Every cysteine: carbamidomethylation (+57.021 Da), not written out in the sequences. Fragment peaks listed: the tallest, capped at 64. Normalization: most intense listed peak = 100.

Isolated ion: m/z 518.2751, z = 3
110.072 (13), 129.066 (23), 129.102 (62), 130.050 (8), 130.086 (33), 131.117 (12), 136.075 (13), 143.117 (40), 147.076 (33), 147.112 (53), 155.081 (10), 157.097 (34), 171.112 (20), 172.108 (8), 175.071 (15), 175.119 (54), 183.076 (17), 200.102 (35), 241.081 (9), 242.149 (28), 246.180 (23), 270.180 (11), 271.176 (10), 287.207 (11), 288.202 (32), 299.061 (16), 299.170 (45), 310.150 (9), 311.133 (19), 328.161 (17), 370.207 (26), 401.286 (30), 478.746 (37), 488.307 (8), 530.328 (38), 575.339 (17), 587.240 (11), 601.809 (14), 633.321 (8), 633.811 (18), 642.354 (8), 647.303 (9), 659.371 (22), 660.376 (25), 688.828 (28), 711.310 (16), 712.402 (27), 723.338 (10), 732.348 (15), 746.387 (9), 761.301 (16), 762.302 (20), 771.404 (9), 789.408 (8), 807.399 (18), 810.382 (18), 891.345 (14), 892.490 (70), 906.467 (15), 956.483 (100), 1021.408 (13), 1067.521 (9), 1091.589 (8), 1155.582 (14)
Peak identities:
m/z 147.112: y1+ +K
m/z 246.180: y2+ +V
m/z 488.307: y4+ +EL
m/z 575.339: y5+ +S
m/z 712.402: y6+ +H
m/z 956.483: y8+ +PM[Oxidation]
m/z 478.746: y8++
m/z 1155.582: y10+ +AQ
m/z 157.097: b2+ +VG
m/z 270.180: b3+ +L
m/z 130.086: y1-NH3+
m/z 892.490: y8-CH4SO+
m/z 1067.521: y9-NH3+
m/z 1091.589: y10-CH4SO+
m/z 633.321: y11-H2O++
m/z 633.811: y11-NH3++
m/z 129.102: a2+
m/z 299.170: int GLQ
m/z 328.161: int QAQ
m/z 370.207: int GLQA
m/z 711.310: int PM[Oxidation]HSEL
m/z 110.072: imm. H
Matches:
1. VGLQAQPM[Oxidation]HSELVK, probability 0.99
Mods: oxidation on M8; Elemental formula: C67H113N19O21S; Precursor mass error: -2.9 ppm; Explained intensity: 46%; Observed mass: 1551.803 Da
Likely also present: SSGREEDEEELLR (3+, m/z 516.91): b2+ 175.071, y1+ 175.119, y2+ 288.202, y3+ 401.286, y4+ 530.328, y5+ 659.371, b7+ 761.301

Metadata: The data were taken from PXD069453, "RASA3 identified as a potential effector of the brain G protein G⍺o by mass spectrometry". Sample origin: Mus musculus. The sample: material: whole brain lysate immunoprecipitate; treatment: control IgG IP; extract: gel plug in-gel tryptic digest. The digesting enzyme was trypsin. The measurements used Q Exactive Plus as the mass spectrometer and HCD for fragmentation.